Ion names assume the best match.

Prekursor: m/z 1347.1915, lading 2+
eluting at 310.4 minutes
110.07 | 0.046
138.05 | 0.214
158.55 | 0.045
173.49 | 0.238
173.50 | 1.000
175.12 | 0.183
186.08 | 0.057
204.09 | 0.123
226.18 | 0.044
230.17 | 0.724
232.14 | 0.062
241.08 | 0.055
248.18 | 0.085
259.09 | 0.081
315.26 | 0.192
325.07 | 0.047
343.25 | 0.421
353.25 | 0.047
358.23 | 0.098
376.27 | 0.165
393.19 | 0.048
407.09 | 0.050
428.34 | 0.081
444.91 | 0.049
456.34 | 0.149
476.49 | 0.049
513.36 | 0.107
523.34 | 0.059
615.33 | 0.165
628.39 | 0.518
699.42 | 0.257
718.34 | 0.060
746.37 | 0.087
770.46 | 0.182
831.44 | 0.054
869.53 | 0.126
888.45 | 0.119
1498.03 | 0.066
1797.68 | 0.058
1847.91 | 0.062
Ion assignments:
  175.12 y1
  230.17 cleaved tag
  315.26 a1
  343.25 b1
  428.34 a2
  456.34 b2
  513.36 b3
  628.39 b4
  699.42 b5
  718.34 y6
  770.46 b6
  831.44 y7
  869.53 b7
  888.45 y8
Ranked matches: {"[+229.1629]-LLGDAAVSFTENC[+57.0215]VVGIQANTER": "confident, 99%"}
Modifications: a TMT 6/10/11-plex tag on the N-terminus and carbamidomethylation on C13; Formula: C112[13C]4H190N31[15N]O39S; Calculated monoisotopic mass: 2692.3693 Da; Explained intensity: 51%; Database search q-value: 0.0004; Precursor neutral mass: 2692.368 Da

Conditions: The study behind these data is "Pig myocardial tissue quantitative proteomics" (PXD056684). The sample comes from Sus scrofa domesticus. The study asks how low cumulative doses of doxorubicin affect the myocardium of pigs with pre-existing left ventricular pressure overload from aortic banding. Sixteen pigs were split into control, doxorubicin, banding and banding plus doxorubicin groups, and the heart tissue was analysed by TMT10plex quantitative proteomics, with groups mixed within each multiplex run. Sample details: strain: Large White; material: myocardial tissue. Enzyme: trypsin. Instrument: Orbitrap Fusion; fragmentation: HCD.